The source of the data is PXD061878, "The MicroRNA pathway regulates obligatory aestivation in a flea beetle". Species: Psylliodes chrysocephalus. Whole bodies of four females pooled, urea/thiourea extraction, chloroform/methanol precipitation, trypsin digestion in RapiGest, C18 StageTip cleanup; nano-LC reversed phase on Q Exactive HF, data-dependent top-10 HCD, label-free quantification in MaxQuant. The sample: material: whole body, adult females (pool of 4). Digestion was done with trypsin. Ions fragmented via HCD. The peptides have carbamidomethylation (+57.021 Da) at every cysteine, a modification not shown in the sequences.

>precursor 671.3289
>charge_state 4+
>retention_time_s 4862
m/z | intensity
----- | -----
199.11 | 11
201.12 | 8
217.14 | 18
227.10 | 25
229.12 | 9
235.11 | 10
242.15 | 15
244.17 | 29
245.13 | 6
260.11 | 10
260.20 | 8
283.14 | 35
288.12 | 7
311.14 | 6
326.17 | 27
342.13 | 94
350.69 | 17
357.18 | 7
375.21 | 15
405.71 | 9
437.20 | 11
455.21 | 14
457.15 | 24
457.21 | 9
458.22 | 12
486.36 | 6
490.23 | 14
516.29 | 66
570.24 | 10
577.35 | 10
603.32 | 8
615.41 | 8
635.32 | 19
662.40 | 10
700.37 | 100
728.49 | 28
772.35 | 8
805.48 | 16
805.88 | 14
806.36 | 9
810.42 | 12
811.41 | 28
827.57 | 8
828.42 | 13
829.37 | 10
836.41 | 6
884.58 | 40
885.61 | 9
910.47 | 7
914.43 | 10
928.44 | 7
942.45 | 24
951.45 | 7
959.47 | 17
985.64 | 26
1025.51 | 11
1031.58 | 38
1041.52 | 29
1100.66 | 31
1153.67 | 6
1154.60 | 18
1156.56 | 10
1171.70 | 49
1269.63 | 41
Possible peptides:
#1 IMDQHFGLVLDPEDLMQPIDMPK: 0.99
Modifications: none
Elemental formula: C119H188N28O36S3
Mass error: -1.4 ppm
Explained intensity: 51%
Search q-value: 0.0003
Protein: SHSP domain-containing protein (PSYICH_LOCUS12577, A0A9P0D5B1)
Residues whose order the peaks leave open: I1-M2, D3-F6, P12-D14, P22-K23
Labelled peaks:
- 217.14: a2
- 244.17: y2
- 245.13: b2
- 326.17: int. LDP
- 342.13: int. DPE
- 350.69: y6^2+
- 375.21: y3
- 405.71: y7-18^2+
- 455.21: int. LDPE
- 457.15: int. DPED
- 457.21: int. PIDM
- 490.23: y4
- 603.32: y5
- 635.32: b11^2+
- 700.37: y6
- 772.35: b6
- 805.88: b14^2+
- 810.42: y7-18
- 811.41: y7-17
- 828.42: y7
- 829.37: b7
- 942.45: b8
- 959.47: y8
- 1041.52: b9
- 1154.60: b10
- 1269.63: b11
Looks chimeric with: GIADTGVLELLLK, charge 2, m/z 671.40; its peaks: b3 242.15, y2 260.20, b4 357.18, b5 458.22, y4 486.36, y5 615.41, y6 728.49, y8 884.58, y9 985.64, y10 1100.66, y11 1171.70